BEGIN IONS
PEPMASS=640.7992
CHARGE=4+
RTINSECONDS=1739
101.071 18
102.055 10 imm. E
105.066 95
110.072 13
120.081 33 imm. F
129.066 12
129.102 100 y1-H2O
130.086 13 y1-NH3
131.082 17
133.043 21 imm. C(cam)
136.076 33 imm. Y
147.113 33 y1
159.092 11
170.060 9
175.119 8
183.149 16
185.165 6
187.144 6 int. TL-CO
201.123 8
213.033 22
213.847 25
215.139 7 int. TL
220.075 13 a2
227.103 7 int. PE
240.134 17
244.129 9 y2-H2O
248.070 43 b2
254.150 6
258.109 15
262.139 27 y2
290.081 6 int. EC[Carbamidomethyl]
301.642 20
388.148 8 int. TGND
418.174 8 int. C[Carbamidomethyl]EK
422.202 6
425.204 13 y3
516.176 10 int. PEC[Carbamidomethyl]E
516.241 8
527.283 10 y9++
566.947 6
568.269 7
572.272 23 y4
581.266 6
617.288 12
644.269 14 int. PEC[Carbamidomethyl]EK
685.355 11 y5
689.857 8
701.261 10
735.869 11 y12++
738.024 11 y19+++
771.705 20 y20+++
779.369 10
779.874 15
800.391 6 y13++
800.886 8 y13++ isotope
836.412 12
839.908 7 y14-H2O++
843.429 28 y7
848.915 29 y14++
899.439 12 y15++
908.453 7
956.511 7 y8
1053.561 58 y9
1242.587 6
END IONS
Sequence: SC[Carbamidomethyl]TGNDKTPEC[Carbamidomethyl]EKPIGTLFYDK
Estimated confidence: firm
Molecular formula: C109H170N28O39S2 | Mass error: +2.2 ppm | Share of listed intensity explained: 60% | Bond coverage: 14 of 21 | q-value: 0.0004 | Precursor neutral mass: 2559.168 Da | Order taken from the database: S1-C2, G4-K7, C11-K13, G16-T17

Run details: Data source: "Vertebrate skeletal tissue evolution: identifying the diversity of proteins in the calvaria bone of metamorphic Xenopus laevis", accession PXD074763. This one is from Xenopus laevis. Sample details: material: calvaria bone (frontoparietal); time: stage NF60 (metamorphic tadpole). Digestion of the proteins employed trypsin. Tandem mass spectra were obtained on Q Exactive HF-X by means of HCD fragmentation.